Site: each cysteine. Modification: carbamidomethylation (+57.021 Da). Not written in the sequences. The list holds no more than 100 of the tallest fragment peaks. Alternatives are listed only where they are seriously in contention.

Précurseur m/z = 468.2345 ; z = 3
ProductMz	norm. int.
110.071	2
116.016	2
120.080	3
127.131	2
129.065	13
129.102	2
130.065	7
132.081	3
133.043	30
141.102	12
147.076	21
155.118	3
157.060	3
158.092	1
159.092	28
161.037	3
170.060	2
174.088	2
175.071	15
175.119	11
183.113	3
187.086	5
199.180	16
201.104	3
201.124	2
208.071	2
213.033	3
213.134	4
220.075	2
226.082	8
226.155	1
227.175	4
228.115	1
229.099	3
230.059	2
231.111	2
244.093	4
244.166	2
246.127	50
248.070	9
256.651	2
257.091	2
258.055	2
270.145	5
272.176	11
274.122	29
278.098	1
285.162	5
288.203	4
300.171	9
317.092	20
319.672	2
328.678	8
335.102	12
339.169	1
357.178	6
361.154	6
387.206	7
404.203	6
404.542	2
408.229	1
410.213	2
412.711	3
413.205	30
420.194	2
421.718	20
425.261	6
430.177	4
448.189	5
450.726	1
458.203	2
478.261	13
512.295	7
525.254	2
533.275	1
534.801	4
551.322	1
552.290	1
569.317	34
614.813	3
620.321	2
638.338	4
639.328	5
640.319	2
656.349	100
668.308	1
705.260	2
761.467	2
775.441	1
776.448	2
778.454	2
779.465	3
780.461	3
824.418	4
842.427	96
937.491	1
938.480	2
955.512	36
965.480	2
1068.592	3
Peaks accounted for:
- H immonium, 110.071
- C(cam) immonium, 133.043
- a2, 147.076
- b2-H2O, 157.060
- y1-NH3, 158.092
- W immonium, 159.092
- b2, 175.071
- y1, 175.119
- int(II-CO), 199.180
- y3++, 213.134
- int(SC-CO), 220.075
- int(II), 227.175
- int(SC-H2O), 230.059
- int(CI-CO), 246.127
- int(SC), 248.070
- y4++, 256.651
- int(IW-CO), 272.176
- int(CI), 274.122
- y5++, 285.162
- y2, 288.203
- int(IW), 300.171
- b3-H2O, 317.092
- y6-H2O++, 319.672
- y6++, 328.678
- b3, 335.102
- int(SCI), 361.154
- int(CII), 387.206
- y10+++, 410.213
- y7-H2O++, 412.711
- y7-NH3++, 413.205
- a4, 420.194
- y7++, 421.718
- y3, 425.261
- b4-H2O, 430.177
- b4, 448.189
- y8++, 478.261
- y4, 512.295
- y9++, 534.801
- y5-NH3, 552.290
- y5, 569.317
- y10++, 614.813
- y6-H2O, 638.338
- y6-NH3, 639.328
- y6, 656.349
- y7-H2O, 824.418
- y7, 842.427
- y8-NH3, 938.480
- y8, 955.512
- y9, 1068.592
Candidates, best first:
  SSCIIWSGSHLR (0.70)
  SSCIIWSGSHIR (0.25)
Observed mass: 1401.682 Da

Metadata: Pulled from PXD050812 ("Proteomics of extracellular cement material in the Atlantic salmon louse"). Origin (species): Lepeophtheirus salmonis. Cement dissected from adult female lice, SDS-PAGE with colloidal Coomassie, 100 kDa band excised, in-gel reduction, alkylation and trypsin digestion; nanoLC C18 Orbitrap Eclipse with FAIMS, DDA. Recorded for this sample: material: cement (egg string material); time: adult female; extract: SDS-PAGE gel band at 100 kDa. Peptides were produced with trypsin as the protease. Which instrument and fragmentation? Orbitrap Eclipse and HCD.